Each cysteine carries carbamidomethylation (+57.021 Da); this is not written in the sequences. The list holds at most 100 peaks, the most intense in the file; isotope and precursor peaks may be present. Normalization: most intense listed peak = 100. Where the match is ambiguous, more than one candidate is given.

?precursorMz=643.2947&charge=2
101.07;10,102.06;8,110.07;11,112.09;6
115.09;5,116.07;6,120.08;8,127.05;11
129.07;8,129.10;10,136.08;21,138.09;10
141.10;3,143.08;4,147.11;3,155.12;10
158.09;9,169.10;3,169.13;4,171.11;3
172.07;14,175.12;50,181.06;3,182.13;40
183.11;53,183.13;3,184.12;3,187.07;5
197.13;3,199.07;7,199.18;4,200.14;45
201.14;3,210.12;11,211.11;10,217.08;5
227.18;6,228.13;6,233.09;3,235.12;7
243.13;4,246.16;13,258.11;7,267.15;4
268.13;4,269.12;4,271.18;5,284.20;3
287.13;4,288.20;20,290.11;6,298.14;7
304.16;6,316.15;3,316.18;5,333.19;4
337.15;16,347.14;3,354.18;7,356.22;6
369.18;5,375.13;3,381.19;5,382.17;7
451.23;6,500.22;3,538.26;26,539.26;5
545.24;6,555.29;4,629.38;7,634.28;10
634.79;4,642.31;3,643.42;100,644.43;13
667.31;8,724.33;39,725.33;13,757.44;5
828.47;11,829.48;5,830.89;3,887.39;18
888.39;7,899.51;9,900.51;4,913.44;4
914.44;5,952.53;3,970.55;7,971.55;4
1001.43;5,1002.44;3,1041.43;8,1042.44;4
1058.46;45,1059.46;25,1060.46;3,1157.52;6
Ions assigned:
y1 +R	175.12
y2 +E	304.16
y3 +F	451.23
y4 +S	538.26
y5 +E	667.31
y6 +G	724.33
y7 +Y	887.39
y8 +N	1001.43
y9 +G	1058.46
y10 +V	1157.52
b2 +QV	228.13
y1-NH3	158.09
y2-NH3	287.13
y9-NH3	1041.43
b2-H2O	210.12
b2-NH3	211.11
b3-H2O	267.15
b3-NH3	268.13
b4-H2O	381.19
b4-NH3	382.17
b5-NH3	545.24
a1	101.07
a2	200.14
int. GN	172.07
int. GE	187.07
int. ES-H2O	199.07
int. ES	217.08
E immonium	102.06
R-NH3 immonium	112.09
F immonium	120.08
Y immonium	136.08
a2 isotope	201.14
y4 isotope	539.26
y6 isotope	725.33
y7 isotope	888.39
y8 isotope	1002.44
y9-NH3 isotope	1042.44
y9 isotope	1059.46
y9 2nd isotope	1060.46
Possible sequences:
1. QVGNYGESFER (0.99)
Chemical formula: C55H80N16O20; Calculated mass: 1284.5735 Da; Share of listed intensity explained: 47%; Bonds covered: 10 of 10; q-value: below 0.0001; Source protein: General L-amino acid-binding periplasmic protein AapJ (aapJ_3, A0ABR4RH99); Organism: Bordetella bronchiseptica; Neutral mass: 1284.575 Da

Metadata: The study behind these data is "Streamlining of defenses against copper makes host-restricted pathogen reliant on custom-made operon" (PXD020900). In terms of species, the sample is from Bordetella bronchiseptica. The sample: material: cells; medium: Stainer-Scholte medium. Digested with trypsin. MS/MS acquired on Q Exactive.